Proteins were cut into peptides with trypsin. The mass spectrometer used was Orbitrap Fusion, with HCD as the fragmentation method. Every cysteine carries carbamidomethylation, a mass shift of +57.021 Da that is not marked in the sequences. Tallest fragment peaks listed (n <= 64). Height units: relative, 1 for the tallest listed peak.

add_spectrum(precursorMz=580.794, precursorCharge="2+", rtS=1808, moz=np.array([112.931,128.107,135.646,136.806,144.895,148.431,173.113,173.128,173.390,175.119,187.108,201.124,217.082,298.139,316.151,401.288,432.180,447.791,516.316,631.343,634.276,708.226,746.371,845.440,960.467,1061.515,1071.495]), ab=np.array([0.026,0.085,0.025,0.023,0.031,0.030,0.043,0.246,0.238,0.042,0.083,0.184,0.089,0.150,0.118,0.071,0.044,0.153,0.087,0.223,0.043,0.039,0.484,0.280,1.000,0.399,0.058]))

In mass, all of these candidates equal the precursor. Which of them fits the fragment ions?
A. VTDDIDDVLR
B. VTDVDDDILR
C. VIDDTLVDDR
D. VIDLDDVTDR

(B)
The b and y ions that match come to 6 for A, 10 for B, 2 for C and 2 for D.

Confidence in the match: firm
Peak annotations: 173.13 (a2) | 175.12 (y1) | 201.12 (b2) | 217.08 (internal TD) | 298.14 (b3-H2O) | 316.15 (b3) | 401.29 (y3) | 516.32 (y4) | 631.34 (y5) | 746.37 (y6) | 845.44 (y7) | 960.47 (y8) | 1061.52 (y9)